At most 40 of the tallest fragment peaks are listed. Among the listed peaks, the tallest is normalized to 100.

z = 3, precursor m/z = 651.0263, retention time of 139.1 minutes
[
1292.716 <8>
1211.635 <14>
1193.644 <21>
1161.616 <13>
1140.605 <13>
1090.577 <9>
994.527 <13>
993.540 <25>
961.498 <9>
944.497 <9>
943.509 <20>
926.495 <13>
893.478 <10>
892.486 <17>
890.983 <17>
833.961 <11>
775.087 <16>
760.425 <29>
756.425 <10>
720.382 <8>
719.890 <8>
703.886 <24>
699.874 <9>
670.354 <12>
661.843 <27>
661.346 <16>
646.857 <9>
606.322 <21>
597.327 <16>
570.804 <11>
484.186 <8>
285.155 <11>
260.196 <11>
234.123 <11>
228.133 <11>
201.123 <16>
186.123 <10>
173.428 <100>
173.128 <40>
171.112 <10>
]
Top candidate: VANFLNVSLEEIKTFAR, near certain, 99%
Chemical formula: C89H143N23O26
Monoisotopic mass: 1950.0575 Da
Matched intensity: 29%
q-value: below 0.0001
Species: Enterocloster citroniae
Neutral mass: 1950.057 Da
Residues whose order the peaks leave open: S8-L9, E10-R17
Ions assigned: b2 (171.112); b3 (285.155); y10^2 (597.327); y11^2 (646.857); y12^2 (703.886); y13^2 (760.425); y14^2 (833.961); y15^2 (890.983); y16^2 (926.495); y8 (993.540); y10 (1193.644); y11 (1292.716)

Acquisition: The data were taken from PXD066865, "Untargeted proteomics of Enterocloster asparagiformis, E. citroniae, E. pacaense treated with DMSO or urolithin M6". Sample details: material: cell lysate; treatment: vehicle (DMSO); time: 4 h. Proteolysis: trypsin. Instrument = Orbitrap Fusion.